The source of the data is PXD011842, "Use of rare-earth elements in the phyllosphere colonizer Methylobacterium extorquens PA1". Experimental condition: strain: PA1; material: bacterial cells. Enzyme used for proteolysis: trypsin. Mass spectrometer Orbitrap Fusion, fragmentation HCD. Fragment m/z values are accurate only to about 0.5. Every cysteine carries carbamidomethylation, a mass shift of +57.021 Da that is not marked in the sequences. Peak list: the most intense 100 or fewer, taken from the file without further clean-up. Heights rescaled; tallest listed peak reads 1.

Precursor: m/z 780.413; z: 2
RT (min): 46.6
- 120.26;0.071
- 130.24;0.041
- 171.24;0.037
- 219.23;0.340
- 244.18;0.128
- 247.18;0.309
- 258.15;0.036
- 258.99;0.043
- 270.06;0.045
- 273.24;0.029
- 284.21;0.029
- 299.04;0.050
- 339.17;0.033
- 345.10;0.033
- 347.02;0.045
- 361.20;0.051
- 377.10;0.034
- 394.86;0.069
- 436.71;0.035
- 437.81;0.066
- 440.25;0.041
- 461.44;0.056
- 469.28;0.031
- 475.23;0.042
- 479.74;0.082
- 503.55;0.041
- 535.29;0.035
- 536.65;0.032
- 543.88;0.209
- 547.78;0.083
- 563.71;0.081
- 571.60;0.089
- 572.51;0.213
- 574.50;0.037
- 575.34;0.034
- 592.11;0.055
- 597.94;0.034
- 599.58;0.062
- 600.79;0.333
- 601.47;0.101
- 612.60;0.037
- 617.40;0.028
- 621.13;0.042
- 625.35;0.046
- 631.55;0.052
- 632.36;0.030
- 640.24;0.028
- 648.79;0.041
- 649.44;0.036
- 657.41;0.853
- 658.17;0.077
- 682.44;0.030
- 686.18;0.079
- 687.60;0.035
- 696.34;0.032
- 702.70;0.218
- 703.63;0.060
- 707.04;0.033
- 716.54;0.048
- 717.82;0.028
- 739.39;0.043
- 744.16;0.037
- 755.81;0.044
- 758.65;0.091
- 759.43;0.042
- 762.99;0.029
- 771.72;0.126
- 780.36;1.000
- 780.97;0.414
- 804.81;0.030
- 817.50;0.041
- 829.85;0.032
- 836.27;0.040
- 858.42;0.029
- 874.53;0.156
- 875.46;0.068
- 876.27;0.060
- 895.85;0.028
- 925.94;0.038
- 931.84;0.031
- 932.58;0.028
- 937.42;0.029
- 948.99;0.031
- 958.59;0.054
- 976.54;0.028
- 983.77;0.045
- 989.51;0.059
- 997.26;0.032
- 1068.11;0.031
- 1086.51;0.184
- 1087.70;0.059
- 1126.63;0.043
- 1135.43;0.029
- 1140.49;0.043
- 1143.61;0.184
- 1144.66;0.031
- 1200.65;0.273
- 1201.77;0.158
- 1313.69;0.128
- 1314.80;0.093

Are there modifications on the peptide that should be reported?
None to report.

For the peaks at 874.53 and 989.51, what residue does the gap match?
A gap of 114.98 fits aspartate (D), residue mass 115.03.

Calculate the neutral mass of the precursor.
1558.811 Da = 2 × (m/z − 1.00728).

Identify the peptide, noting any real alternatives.
  FVIGGPDGDAGLTGRK (99%)

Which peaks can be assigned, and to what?
461.44 (y4), 574.50 (y5), 631.55 (y6), 817.50 (y8), 874.53 (y9), 437.81 (y9^2), 989.51 (y10), 1086.51 (y11), 543.88 (y11^2), 1143.61 (y12), 572.51 (y12^2), 1200.65 (y13), 600.79 (y13^2), 1313.69 (y14), 657.41 (y14^2), 247.18 (b2), 858.42 (b9), 1126.63 (y12-NH3), 219.23 (a2), 771.72 (prec-H2O^2), 875.46 (y9 isotope), 1087.70 (y11 isotope), 1144.66 (y12 isotope), 1201.77 (y13 isotope), 1314.80 (y14 isotope)

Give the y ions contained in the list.
y4, y5, y6, y8, y9, y10, y11, y12, y13 and y14.

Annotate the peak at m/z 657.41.
That's y14^2 at m/z 657.41, in other words the last 14 residues (IGGPDGDAGLTGRK), charge 2+.

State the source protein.
S-adenosylmethionine synthase (metK, A9W731), residues 236 to 251.